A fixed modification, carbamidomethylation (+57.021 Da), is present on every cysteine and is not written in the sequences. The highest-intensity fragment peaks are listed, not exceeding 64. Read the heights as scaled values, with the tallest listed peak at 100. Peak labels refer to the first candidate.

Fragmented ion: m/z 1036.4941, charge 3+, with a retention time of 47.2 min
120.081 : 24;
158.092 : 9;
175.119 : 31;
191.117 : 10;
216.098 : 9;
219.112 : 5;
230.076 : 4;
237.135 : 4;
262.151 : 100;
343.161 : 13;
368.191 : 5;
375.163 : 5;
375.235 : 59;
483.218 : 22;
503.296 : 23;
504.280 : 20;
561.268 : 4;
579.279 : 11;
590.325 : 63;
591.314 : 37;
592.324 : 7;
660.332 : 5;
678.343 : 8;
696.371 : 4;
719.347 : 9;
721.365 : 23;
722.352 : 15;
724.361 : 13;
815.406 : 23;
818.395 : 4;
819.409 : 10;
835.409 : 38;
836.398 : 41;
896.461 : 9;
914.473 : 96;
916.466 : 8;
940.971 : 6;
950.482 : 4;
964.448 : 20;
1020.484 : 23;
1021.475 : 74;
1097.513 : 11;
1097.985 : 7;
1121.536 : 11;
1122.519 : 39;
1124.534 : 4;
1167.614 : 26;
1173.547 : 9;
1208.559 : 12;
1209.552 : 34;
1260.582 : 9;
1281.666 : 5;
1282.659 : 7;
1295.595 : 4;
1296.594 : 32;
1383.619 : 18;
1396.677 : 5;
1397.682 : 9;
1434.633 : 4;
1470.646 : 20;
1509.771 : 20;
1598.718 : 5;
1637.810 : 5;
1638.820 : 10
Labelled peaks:
ion	m/z
y2	262.151
b9	914.473
y9	1021.475
y5	590.325
y3	375.235
y10	1122.519
y7	835.409
y11	1209.552
y12	1296.594
y1	175.119
b12	1167.614
imm. F	120.081
y4	503.296
b8	815.406
y6	721.365
int. PGVND	483.218
y8	964.448
y14	1470.646
b15	1509.771
y13	1383.619
int. NDI	343.161
y21^2+	1097.513
b6	579.279
a2	191.117
b16^2+	819.409
b9-H2O	896.461
int. QS	216.098
y1-NH3	158.092
b7	678.343
b13 isotope	1282.659
b19-H2O^2+	940.971
b2	219.112
int. PGVN	368.191
b13	1281.666
b14	1396.677
y15	1598.718
b4-H2O	375.163
b16	1637.810
b7-H2O	660.332
b6-H2O	561.268
int. ND	230.076
int. VH	237.135
Candidate: AFSSSVVHVPGVNDIQSSSSTGQ[+0.9840]NMSQISR (likely); or AFSSSVVHVPGVNDIQSSSSTGQN[+0.9840]MSQISR (long shot); or AFSSSVVHVPGVNDIQSSSSTGQNMSQ[+0.9840]ISR (long shot)
The site of the modification is ambiguous.
Protein match: Aryl hydrocarbon receptor nuclear translocator 2 (ARNT2, Q9HBZ2)
Location: 536-565
Precursor neutral mass: 3106.460 Da

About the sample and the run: Sample source (organism): Homo sapiens. Digestion enzyme: trypsin. Which fragmentation method? HCD.